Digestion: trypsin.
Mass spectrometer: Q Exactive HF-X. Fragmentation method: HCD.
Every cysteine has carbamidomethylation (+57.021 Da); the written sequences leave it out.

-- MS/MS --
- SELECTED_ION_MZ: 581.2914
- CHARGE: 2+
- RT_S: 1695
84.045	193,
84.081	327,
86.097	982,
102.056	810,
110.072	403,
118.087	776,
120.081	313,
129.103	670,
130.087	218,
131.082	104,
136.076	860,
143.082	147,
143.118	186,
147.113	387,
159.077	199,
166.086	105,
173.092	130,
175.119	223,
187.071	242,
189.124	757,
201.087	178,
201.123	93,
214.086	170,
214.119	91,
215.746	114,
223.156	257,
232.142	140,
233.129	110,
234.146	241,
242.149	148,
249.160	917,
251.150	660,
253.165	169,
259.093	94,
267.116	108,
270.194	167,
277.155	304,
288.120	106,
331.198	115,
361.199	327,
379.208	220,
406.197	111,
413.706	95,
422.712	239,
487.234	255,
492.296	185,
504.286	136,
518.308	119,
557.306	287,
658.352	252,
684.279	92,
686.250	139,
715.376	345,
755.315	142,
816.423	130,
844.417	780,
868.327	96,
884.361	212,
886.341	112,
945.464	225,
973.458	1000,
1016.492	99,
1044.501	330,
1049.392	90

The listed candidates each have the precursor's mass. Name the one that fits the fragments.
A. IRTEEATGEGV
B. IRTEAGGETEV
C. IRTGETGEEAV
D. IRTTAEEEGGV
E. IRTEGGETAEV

Final answer: C, IRTGETGEEAV.

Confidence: 99%
What each peak is: 118.087 is y1, 189.124 is y2, 270.194 is b2, 557.306 is b5, 658.352 is b6, 715.376 is b7, 844.417 is b8, 422.712 is b8++, 973.458 is b9, 487.234 is b9++, 1044.501 is b10, 253.165 is b2-NH3, 413.706 is b8-H2O++, 816.423 is a8, 945.464 is a9, 288.120 is TGE internal, 84.045 is imm(E-H2O), 86.097 is imm(L/I), 102.056 is imm(E)